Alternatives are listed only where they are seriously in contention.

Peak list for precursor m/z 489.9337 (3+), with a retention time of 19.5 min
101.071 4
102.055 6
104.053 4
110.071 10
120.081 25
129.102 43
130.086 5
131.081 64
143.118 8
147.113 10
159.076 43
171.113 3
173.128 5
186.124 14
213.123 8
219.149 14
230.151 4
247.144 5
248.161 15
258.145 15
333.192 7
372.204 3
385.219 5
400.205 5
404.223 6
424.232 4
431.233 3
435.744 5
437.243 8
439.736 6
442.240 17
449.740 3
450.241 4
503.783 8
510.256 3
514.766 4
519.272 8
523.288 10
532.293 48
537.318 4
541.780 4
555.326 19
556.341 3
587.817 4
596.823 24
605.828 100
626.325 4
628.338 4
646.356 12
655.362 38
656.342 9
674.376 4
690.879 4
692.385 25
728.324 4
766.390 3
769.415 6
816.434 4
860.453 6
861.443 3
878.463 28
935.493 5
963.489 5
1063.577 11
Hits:
#1 SAVFGKWHLGHTK (almost certain, 99%)
Modifications: none
Formula: C69H102N20O16
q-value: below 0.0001
Taxon: Akkermansia muciniphila
Peak labels: 147.113 [y1] | 248.161 [y2] | 385.219 [y3] | 442.240 [y4] | 555.326 [y5] | 692.385 [y6] | 878.463 [y7] | 439.736 [y7^2] | 503.783 [y8^2] | 1063.577 [y9] | 532.293 [y9^2] | 605.828 [y10^2] | 404.223 [y10^3] | 655.362 [y11^2] | 437.243 [y11^3] | 690.879 [y12^2] | 159.076 [b2] | 258.145 [b3] | 129.102 [y1-18] | 130.086 [y1-17] | 424.232 [y4-18] | 537.318 [y5-18] | 674.376 [y6-18] | 860.453 [y7-18] | 861.443 [y7-17] | 523.288 [y9-18^2] | 596.823 [y10-18^2] | 646.356 [y11-18^2] | 131.081 [a2] | 230.151 [a3] | 143.118 [int. AV-28] | 171.113 [int. AV] | 186.124 [int. GK] | 219.149 [int. VF-28] | 247.144 [int. VF] | 333.192 [int. FGK] | 372.204 [int. GKW] | 519.272 [int. FGKW] | 110.071 [imm(H)] | 120.081 [imm(F)]

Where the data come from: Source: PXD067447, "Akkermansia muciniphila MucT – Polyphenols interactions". Material from Akkermansia muciniphila ATCC BAA-835 was analysed. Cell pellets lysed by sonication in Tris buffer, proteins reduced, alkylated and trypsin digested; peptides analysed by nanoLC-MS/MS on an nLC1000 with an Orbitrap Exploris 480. Sample details: strain: MucT (ATCC BAA-835); material: cells; medium: basal medium; treatment: vehicle control; time: 21 h. Enzyme: trypsin. Instrument and fragmentation method: Orbitrap Exploris 480, HCD.